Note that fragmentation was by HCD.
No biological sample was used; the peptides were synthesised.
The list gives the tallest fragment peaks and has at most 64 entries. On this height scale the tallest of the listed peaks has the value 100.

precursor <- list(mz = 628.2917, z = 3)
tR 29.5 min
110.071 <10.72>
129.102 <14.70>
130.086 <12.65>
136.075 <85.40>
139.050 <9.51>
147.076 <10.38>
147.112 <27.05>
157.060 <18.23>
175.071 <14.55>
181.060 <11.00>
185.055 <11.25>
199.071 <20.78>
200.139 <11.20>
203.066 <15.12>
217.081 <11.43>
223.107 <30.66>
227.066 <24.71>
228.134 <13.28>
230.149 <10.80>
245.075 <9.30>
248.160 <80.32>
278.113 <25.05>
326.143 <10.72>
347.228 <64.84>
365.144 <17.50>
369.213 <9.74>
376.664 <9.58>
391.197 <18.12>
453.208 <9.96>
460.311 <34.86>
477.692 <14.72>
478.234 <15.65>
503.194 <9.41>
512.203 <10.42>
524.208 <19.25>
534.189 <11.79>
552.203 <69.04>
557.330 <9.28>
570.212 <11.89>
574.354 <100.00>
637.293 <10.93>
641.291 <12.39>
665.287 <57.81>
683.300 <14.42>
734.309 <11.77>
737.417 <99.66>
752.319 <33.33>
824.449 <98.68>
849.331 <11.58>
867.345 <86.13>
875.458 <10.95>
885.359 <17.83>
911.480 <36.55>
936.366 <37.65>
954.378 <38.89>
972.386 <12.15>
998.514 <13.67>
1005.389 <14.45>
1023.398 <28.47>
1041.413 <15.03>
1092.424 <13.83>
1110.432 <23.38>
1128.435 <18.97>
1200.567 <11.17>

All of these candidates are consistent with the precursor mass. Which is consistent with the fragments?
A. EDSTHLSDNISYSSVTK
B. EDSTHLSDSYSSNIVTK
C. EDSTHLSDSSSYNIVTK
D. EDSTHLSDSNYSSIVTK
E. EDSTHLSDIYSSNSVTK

C; EDSTHLSDSSSYNIVTK. Matched b and y ions by option: 9 for A, 13 for B, 16 for C, 12 for D and 9 for E.

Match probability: 99%
Identified fragments: 110.07 is H immonium, 129.10 is y1-H2O, 130.09 is y1-NH3, 136.08 is Y immonium, 147.08 is SS-CO internal, 147.11 is y1, 157.06 is SS-H2O internal, 175.07 is SS internal, 185.06 is DS-H2O internal, 200.14 is NI-CO internal, 203.07 is DS internal, 217.08 is a2, 227.07 is b2-H2O, 228.13 is NI internal, 230.15 is y2-H2O, 245.08 is b2, 248.16 is y2, 278.11 is YN internal, 326.14 is STH internal, 347.23 is y3, 365.14 is SYN internal, 369.21 is y6^2, 376.66 is b7-H2O^2, 391.20 is YNI internal, 453.21 is HLSD internal, 460.31 is y4, 477.69 is b9-H2O^2, 552.20 is b5-H2O, 557.33 is y5-NH3, 570.21 is b5, 574.35 is y5, 665.29 is b6-H2O, 683.30 is b6, 737.42 is y6, 752.32 is b7-H2O, 824.45 is y7, 867.35 is b8-H2O, 885.36 is b8, 911.48 is y8, 954.38 is b9-H2O, 972.39 is b9, 998.51 is y9, 1041.41 is b10-H2O, 1128.44 is b11-H2O, 1200.57 is y11